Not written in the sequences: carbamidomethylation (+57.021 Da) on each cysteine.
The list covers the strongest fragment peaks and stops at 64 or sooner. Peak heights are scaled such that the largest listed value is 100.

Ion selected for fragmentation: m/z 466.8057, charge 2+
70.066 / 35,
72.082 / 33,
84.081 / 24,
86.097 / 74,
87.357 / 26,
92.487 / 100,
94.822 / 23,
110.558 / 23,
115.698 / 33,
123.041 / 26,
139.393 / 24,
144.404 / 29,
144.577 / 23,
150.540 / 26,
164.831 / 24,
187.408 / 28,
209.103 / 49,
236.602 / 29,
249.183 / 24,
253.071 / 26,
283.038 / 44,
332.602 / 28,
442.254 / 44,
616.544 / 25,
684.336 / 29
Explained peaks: 70.066 (immonium P); 86.097 (immonium L/I); 209.103 (b2)
Best hit: AHLLPLLR (0.60); alternatively another sequence or form (0.40)

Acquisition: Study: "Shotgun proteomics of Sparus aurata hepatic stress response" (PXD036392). Sample: Sparus aurata. Recorded for this sample: material: liver; trial: net handling; time: 45 days. Protease used: trypsin. Acquired on Q Exactive.